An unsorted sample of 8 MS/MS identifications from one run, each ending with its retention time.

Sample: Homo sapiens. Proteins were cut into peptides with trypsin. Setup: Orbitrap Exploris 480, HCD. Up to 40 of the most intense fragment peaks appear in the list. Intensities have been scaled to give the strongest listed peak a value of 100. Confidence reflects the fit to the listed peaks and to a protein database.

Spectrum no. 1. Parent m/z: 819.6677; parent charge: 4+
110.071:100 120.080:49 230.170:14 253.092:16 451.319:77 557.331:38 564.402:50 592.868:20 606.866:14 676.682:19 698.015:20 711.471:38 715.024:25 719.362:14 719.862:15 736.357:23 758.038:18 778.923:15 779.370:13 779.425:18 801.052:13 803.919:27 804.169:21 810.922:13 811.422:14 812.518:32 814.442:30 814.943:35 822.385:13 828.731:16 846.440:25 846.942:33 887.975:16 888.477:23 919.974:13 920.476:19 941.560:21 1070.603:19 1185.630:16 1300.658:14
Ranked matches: {"[TMTpro]-LVRPEVDVM[Oxidation]C[Carbamidomethyl]TAFHDN[Deamidated]EETFLK[TMTpro]": 0.98}
Fragment assignments:
110.071,immonium H
451.319,y1
564.402,y2
120.080,immonium F
557.331,b7++
711.471,y3
846.942,b12++ 13C
812.518,y4
846.440,b12++
941.560,y5
920.476,b13++ 13C
1070.603,y6
1185.630,y7
253.092,HD internal
719.862,y9++ 13C
606.866,b8++
811.422,b11++ 13C
719.362,y9++
1300.658,y8
919.974,b13++
810.922,b11++
Retention time: 84.2 min

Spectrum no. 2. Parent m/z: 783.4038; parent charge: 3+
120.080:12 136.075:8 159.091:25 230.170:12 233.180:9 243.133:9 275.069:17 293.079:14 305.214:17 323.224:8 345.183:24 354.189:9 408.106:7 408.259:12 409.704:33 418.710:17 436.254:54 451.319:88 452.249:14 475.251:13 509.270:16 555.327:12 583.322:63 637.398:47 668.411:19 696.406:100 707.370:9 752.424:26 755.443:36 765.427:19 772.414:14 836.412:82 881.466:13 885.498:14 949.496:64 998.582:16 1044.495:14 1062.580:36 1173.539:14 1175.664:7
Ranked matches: {"[TMTpro]-M[Oxidation]GPTELLIEM[Dioxidation]EDWK[TMTpro]": 0.90}
Fragment assignments:
451.319,y1
836.412,b5
949.496,b6
637.398,y2
1062.580,b7
752.424,y3
159.091,immonium W
275.069,EM[Dioxidation]-H2O internal
305.214,whole tag
509.270,b2
998.582,b7-CH4SO
885.498,b6-CH4SO
1044.495,y5
293.079,EM[Dioxidation] internal
452.249,b1
772.414,b5-CH4SO
1173.539,y6
881.466,y4
707.370,b4
243.133,EL internal
408.106,M[Dioxidation]ED internal
1175.664,b8
Retention time: 95.5 min

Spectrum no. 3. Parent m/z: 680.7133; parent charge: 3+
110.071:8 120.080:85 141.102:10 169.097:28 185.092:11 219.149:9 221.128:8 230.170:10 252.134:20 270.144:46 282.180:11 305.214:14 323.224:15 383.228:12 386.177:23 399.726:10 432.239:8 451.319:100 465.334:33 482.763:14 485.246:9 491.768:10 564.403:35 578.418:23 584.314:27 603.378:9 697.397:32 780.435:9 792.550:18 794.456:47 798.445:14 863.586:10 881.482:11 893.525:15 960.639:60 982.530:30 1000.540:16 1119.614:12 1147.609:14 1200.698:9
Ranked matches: {"NRDVVLTTTFVDDIK[TMTpro]": 0.99}
Fragment assignments:
451.319,y1
120.080,immonium F
794.456,y4
564.403,y2
697.397,b6
982.530,b9-H2O
584.314,b5
386.177,b3
1000.540,b9
893.525,y5
1147.609,b10
305.214,whole tag
798.445,b7
1119.614,a10
881.482,b8-H2O
399.726,b7++
491.768,b9-H2O++
780.435,b7-H2O
485.246,b4
Retention time: 84.0 min

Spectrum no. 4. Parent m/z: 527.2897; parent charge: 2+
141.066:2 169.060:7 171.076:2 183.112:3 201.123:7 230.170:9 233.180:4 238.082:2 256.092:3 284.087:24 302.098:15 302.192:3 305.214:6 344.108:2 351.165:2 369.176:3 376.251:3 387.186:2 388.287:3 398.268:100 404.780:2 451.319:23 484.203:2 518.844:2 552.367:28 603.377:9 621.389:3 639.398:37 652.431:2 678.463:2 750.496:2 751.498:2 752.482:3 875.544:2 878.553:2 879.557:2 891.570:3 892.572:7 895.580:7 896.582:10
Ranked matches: {"EGDLSTK[TMTpro]": 0.98}
Fragment assignments:
639.398,y3
552.367,y2
284.087,b3-H2O
451.319,y1
302.098,b3
201.123,LS internal
169.060,b2-H2O
305.214,whole tag
752.482,y4
183.112,LS-H2O internal
621.389,y3-H2O
484.203,b5-H2O
Retention time: 27.5 min

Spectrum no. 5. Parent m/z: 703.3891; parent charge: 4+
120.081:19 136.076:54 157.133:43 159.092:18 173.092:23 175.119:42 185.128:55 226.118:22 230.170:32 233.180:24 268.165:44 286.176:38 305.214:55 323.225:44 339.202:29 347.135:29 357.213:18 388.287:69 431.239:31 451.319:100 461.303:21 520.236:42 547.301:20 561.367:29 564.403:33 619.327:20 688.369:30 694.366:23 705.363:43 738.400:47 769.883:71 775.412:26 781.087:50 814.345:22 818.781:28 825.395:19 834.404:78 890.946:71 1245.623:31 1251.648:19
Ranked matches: {"LATALQK[TMTpro]LEEAEK[TMTpro]AADESER": 0.99}
Fragment assignments:
834.404,y12++
890.946,y13++
769.883,y11++
305.214,whole tag
185.128,b2
781.087,y15+++
738.400,y14+++
268.165,b3-H2O
705.363,y10++
157.133,a2
520.236,y4
175.119,y1
286.176,b3
339.202,b4-H2O
561.367,QK[TMTpro] internal
818.781,y16+++
173.092,AT internal
825.395,y12-H2O++
357.213,b4
Retention time: 78.8 min

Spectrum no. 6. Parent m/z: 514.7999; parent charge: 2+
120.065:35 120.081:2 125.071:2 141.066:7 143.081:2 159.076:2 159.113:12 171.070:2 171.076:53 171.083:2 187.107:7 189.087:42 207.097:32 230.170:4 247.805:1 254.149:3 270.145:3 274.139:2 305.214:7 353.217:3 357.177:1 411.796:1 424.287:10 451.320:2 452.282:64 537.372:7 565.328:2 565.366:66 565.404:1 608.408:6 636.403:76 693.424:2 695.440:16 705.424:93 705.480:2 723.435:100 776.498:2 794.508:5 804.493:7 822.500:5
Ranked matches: {"[TMTpro]-FLASVST": 0.99}
Fragment assignments:
723.435,b4
705.424,b4-H2O
636.403,b3
565.366,b2
452.282,b1
189.087,y2-H2O
120.065,y1
207.097,y2
695.440,a4
159.113,SV-CO internal
424.287,a1
804.493,b5-H2O
187.107,SV internal
141.066,AS-H2O internal
305.214,whole tag
537.372,a2
608.408,a3
794.508,a5
822.500,b5
274.139,SVS internal
120.081,immonium F
159.076,AS internal
Retention time: 87.6 min

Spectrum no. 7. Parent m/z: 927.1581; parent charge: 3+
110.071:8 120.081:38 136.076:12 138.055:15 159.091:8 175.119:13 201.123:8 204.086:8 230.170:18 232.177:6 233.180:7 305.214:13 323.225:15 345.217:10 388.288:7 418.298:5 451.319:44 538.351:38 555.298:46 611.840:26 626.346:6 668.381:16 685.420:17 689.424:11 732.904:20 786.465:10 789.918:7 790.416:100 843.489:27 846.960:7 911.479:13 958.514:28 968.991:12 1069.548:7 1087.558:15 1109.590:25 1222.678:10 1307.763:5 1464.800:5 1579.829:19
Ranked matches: {"[TMTpro]-RLDFTGN[Deamidated]LIEDIEDGTFSK[TMTpro]": 0.95}
Fragment assignments:
790.416,b11++
555.298,b7++
451.319,y1
120.081,immonium F
538.351,y2
958.514,y6
843.489,y5
611.840,b8++
1109.590,b7
732.904,b10++
1579.829,b11
685.420,y3
668.381,b9++
1087.558,y7
911.479,b13++
305.214,whole tag
968.991,b14++
689.424,b3
786.465,y4
1222.678,b8
345.217,b3++
1069.548,y7-H2O
846.960,b12++
1464.800,b10
Retention time: 98.7 min

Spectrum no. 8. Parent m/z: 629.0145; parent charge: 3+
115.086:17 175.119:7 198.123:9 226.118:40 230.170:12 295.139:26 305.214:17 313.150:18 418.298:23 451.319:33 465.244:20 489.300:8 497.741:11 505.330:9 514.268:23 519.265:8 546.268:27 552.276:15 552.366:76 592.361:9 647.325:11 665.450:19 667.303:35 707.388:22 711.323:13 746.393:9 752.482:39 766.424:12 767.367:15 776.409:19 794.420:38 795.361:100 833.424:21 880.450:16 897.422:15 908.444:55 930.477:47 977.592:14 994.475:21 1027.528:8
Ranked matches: {"[TMTpro]-C[Carbamidomethyl]SN[Deamidated]QLPQSITK[TMTpro]": 0.98}
Fragment assignments:
795.361,b4
552.366,y2
908.444,b5
226.118,PQ internal
752.482,y4
667.303,b3
451.319,y1
295.139,PQS-H2O internal
465.244,b1
665.450,y3
313.150,PQS internal
305.214,whole tag
880.450,a5
767.367,a4
552.276,b2
977.592,y6
198.123,PQ-CO internal
489.300,y6++
Retention time: 63.6 min